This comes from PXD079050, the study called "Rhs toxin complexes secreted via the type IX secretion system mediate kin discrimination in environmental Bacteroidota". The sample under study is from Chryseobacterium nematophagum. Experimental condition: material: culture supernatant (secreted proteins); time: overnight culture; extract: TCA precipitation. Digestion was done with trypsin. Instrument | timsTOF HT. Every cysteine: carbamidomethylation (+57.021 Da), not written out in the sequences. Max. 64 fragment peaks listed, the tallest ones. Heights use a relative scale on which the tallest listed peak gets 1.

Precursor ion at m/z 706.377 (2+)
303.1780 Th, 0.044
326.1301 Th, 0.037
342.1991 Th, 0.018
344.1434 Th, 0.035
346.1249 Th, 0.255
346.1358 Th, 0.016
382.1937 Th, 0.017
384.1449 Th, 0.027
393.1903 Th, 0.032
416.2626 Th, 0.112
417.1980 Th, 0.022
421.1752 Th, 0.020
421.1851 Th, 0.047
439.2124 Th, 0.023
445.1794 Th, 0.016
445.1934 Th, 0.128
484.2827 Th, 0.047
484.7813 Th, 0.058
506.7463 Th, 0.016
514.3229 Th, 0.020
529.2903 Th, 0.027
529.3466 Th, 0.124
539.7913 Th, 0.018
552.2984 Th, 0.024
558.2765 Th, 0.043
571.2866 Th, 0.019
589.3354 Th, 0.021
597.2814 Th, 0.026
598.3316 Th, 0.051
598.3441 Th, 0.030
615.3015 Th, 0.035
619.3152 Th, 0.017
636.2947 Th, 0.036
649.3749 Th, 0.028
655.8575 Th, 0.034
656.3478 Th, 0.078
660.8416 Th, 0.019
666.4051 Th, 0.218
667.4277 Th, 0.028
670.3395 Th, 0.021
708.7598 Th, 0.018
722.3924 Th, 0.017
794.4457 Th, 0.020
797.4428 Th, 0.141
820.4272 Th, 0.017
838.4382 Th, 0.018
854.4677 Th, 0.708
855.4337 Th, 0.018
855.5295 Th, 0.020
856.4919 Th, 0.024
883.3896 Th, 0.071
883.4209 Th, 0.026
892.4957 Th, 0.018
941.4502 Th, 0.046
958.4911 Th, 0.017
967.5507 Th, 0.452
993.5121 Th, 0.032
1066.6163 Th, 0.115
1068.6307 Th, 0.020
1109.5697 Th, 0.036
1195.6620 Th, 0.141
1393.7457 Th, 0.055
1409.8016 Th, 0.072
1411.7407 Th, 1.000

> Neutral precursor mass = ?
The calculation (m/z − 1.00728) × 2 returns 1410.739 Da.

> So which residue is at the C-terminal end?
Arginine (R).

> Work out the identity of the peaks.
| m/z | ion |
|---|---|
| 303.1780 | y3+ |
| 416.2626 | y4+ |
| 529.3466 | y5+ |
| 666.4051 | y6+ |
| 797.4428 | y7+ |
| 854.4677 | y8+ |
| 967.5507 | y9+ |
| 484.2827 | y9++ |
| 1066.6163 | y10+ |
| 1195.6620 | y11+ |
| 598.3316 | y11++ |
| 655.8575 | y12++ |
| 346.1249 | b3+ |
| 445.1934 | b4+ |
| 558.2765 | b5+ |
| 615.3015 | b6+ |
| 883.3896 | b8+ |
| 1109.5697 | b10+ |
| 619.3152 | b12++ |
| 649.3749 | y6-NH3+ |
| 589.3354 | y11-H2O++ |
| 597.2814 | b6-H2O+ |
| 417.1980 | a4+ |
| 1411.7407 | parent+ |
| 326.1301 | int(GMH) |
| 344.1434 | int(DEV) |
| 382.1937 | int(MHI) |
| 439.2124 | int(LGMH) |

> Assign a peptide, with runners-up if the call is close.
TDEVLGMHIIGAR
P(correct): 99%
Other candidates: none close

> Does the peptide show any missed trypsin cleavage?
No site was missed.